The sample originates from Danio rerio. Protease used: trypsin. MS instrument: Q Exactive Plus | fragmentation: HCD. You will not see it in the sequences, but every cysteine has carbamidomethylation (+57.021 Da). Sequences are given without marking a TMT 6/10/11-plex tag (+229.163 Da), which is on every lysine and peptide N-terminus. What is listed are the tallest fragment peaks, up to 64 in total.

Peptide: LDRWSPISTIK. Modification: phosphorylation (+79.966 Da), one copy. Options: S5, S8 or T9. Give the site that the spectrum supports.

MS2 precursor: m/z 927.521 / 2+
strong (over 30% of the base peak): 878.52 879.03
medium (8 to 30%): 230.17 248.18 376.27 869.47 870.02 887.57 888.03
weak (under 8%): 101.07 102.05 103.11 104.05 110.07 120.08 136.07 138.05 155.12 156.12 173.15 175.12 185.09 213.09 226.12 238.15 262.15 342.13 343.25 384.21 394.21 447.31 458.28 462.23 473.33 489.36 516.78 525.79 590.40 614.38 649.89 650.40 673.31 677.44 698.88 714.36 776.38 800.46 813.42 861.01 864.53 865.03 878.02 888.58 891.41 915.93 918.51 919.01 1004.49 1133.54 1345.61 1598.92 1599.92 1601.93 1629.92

There is a fit between y4 at 677.44 and y6 at 887.57 and S5, and none between y4 at 677.44 and y6 at 887.57 and S8. y3 at 590.40, y4 at 677.44 and y6 at 887.57 can be explained by S5 but not by T9. The location is S5: LDRWS[+79.9663]PISTIK.

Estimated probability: 99%
Peak labels: 230.17 whole tag, 343.25 b1, 376.27 y1, 458.28 b2, 489.36 y2, 590.40 y3, 614.38 b3, 649.89 y9-H3PO4^2+, 650.40 y9-H3PO4^2+ M+1, 677.44 y4, 698.88 y9^2+, 800.46 b4, 869.47 b5-H3PO4, 878.52 precursor-H3PO4^2+, 879.03 precursor-H3PO4^2+ M+1, 887.57 y6, 918.51 precursor-H2O^2+, 919.01 precursor-NH3^2+